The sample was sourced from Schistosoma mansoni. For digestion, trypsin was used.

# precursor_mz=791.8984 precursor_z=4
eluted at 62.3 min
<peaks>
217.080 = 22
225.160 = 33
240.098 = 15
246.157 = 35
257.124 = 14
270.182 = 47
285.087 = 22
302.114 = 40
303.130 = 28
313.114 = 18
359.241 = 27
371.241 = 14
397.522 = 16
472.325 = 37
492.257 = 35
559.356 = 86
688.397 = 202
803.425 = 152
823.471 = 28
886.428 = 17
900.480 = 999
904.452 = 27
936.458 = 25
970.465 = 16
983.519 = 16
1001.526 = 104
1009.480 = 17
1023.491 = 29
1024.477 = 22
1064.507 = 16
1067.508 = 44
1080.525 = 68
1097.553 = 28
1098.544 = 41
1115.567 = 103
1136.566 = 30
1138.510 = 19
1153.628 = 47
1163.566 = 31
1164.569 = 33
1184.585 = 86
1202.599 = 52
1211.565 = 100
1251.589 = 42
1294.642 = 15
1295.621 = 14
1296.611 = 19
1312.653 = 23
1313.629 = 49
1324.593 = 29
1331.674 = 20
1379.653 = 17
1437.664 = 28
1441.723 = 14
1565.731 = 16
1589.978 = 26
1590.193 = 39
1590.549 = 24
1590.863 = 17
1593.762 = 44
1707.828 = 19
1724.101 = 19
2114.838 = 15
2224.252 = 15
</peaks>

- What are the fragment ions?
  - int. DT, 217.08
- y2, 246.16
- int. QQ, 257.12
- b3, 270.18
- int. WD, 302.11
- int. SNT, 303.13
- y3, 359.24
- y4, 472.33
- y9-18(2+), 492.26
- y5, 559.36
- y6, 688.40
- y7, 803.43
- b8, 886.43
- y8, 900.48
- y9-18, 983.52
- y9, 1001.53
- y10-18, 1097.55
- y10-17, 1098.54
- y10, 1115.57
- y11-18, 1184.59
- y11, 1202.60
- b12, 1294.64
- y12-18, 1312.65
- y12-17, 1313.63
- b15, 1593.76

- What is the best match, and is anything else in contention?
  IGVWDTVDTVAHGQNIQQSNTPDESLIAR (0.99)

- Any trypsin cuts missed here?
  Count: 0.